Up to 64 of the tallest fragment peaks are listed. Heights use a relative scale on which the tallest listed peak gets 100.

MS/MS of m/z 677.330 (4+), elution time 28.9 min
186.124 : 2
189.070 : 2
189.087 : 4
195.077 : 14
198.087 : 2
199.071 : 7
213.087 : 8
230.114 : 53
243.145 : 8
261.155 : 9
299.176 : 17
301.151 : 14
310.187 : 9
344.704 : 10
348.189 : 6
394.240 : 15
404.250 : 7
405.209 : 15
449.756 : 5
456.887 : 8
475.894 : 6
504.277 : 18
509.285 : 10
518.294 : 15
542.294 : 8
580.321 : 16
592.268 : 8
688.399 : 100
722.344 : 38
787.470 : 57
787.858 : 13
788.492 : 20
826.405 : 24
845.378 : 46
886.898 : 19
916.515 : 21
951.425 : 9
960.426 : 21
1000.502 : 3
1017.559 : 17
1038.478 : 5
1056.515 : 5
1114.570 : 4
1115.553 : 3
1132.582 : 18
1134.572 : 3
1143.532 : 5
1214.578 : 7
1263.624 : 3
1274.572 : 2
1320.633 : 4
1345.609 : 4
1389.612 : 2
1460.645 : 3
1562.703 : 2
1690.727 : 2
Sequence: TQASKDRPDATNTGMDTEVGLNKEK, 0.99
Formula: C109H184N34O44S; Intensity explained: 73%; Backbone bonds with an ion: 11 of 24; Source protein: Telomeric repeat-binding factor 1 (Terf1, P70371); Species: Mus musculus; Neutral mass: 2705.291 Da; Residues whose order the peaks leave open: T1-Q2, S4-G14, K23-K25
Annotation:
ion	m/z
internal-GM	189.070
b2-NH3	213.087
b2	230.114
internal-NK	243.145
b3	301.151
y6 2+	344.704
y7 2+	394.240
y3	404.250
y8-H2O 2+	449.756
y9 2+	509.285
y4	518.294
y6	688.399
b14 2+	722.344
y7	787.470
b15 2+	787.858
y23 3+	826.405
b16 2+	845.378
b17-H2O 2+	886.898
y8	916.515
b18-H2O 2+	951.425
b18 2+	960.426
y9	1017.559
b20 2+	1038.478
y10-H2O	1114.570
y10-NH3	1115.553
y10	1132.582
b22-NH3 2+	1143.532
y11	1263.624

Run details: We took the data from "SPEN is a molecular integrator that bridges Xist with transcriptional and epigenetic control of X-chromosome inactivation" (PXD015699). The sample comes from Mus musculus. Sample conditions: material: nuclear extract; extract: GFP-trap immunoprecipitate. The sample was digested using trypsin. The fragmentation method was HCD, and the measurements were made on Q Exactive HF-X.